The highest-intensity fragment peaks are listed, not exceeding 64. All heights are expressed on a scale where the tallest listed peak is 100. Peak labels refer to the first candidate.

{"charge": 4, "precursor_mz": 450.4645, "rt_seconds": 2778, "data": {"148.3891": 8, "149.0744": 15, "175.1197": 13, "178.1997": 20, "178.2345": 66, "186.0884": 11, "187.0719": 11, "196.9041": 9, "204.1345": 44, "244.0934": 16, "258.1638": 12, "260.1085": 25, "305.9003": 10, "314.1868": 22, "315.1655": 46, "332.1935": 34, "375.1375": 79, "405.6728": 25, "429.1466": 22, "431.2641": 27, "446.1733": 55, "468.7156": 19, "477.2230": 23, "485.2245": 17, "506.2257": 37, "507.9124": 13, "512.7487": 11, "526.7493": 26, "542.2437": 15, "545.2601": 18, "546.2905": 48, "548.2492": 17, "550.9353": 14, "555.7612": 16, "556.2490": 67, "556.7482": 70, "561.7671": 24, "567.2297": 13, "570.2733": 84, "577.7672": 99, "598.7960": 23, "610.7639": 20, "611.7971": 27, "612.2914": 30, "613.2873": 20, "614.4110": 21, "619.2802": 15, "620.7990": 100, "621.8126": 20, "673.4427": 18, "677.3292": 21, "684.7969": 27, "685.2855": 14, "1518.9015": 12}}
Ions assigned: 204.1345 y_2, 332.1935 y_3, 431.2641 y_4, 477.2230 y_9++, 526.7493 y_10++, 570.2733 y_11++, 620.7990 y_12++, 677.3292 y_13++, 260.1085 b_2, 375.1375 b_3, 446.1733 b_4, 315.1655 y_3-NH3, 468.7156 y_9-NH3++, 561.7671 y_11-NH3++, 611.7971 y_12-H2O++, 612.2914 y_12-NH3++, 429.1466 b_4-NH3, 186.0884 NA internal, 187.0719 DA internal, 244.0934 QD internal
Proposed peptides: {"MQDAITSVINAADVQGK with a calcium ion in place of two protons (+37.947 Da) (unlocalised)": 0.90}
Observed mass: 1797.829 Da

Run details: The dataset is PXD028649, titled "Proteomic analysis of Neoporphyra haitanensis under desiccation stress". The biological source of the sample is Pyropia haitanensis. Sample conditions: material: thalli; treatment: hydrated (control). Digested with trypsin. How were the spectra acquired? On Orbitrap Fusion Lumos, using HCD.